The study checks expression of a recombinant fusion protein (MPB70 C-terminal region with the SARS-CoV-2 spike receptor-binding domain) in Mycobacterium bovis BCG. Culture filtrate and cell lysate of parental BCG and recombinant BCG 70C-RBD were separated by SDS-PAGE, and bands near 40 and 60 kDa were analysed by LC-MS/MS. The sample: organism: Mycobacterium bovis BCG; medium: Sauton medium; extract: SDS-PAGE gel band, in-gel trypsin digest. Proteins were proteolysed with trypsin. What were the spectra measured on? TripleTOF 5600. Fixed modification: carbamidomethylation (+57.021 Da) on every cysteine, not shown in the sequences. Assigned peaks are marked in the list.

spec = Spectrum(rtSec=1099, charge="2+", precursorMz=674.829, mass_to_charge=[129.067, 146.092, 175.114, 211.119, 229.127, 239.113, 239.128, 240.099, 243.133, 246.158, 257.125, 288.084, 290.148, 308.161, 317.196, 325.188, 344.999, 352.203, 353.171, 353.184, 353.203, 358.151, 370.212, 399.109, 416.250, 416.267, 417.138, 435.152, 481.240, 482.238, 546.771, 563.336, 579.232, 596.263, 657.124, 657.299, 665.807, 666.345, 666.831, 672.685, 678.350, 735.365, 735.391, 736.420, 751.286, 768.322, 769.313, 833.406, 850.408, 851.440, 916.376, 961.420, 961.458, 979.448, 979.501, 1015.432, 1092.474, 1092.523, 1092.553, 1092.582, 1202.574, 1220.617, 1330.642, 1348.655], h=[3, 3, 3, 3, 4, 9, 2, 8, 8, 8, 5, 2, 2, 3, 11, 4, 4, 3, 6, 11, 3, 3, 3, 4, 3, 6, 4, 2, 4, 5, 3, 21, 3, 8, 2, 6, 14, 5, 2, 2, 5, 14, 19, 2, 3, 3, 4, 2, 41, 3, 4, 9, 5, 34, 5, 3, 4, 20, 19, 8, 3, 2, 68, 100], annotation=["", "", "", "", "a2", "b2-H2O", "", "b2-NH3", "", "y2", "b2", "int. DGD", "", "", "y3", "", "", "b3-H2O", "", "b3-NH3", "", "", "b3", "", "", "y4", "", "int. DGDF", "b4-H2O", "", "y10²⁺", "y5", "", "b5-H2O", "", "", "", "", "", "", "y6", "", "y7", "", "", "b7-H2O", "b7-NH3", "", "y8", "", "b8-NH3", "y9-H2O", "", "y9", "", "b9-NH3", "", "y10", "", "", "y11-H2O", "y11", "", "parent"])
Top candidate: QQLEDGDFVAAR, probability 0.99
Modifications: none
Chemical formula: C57H89N17O21
Explained intensity: 61%
Bond coverage: 10 of 11
Stretches of unproven order: A11-R12